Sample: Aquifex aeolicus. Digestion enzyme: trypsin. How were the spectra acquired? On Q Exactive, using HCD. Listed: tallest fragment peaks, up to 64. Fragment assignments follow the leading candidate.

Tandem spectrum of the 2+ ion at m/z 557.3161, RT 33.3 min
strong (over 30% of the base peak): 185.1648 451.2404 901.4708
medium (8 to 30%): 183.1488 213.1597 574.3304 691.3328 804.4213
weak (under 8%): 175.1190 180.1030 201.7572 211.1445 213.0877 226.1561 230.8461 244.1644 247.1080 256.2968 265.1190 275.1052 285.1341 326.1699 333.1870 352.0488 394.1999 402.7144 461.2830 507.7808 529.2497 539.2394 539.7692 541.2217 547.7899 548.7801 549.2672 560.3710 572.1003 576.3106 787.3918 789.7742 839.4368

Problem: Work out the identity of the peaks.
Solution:
175.1190,y1 +R
333.1870,y3 +GT
461.2830,y4 +K
576.3106,y5 +D
691.3328,y6 +D
804.4213,y7 +I
402.7144,y7^2
901.4708,y8 +P
451.2404,y8^2
507.7808,y9^2 +I
213.1597,b2 +VI
787.3918,y7-NH3
394.1999,y7-NH3^2
185.1648,a2
183.1488,internal IP-CO
211.1445,internal IP
326.1699,internal PID

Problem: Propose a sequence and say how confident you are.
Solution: VIPIDDKGTR [near certain]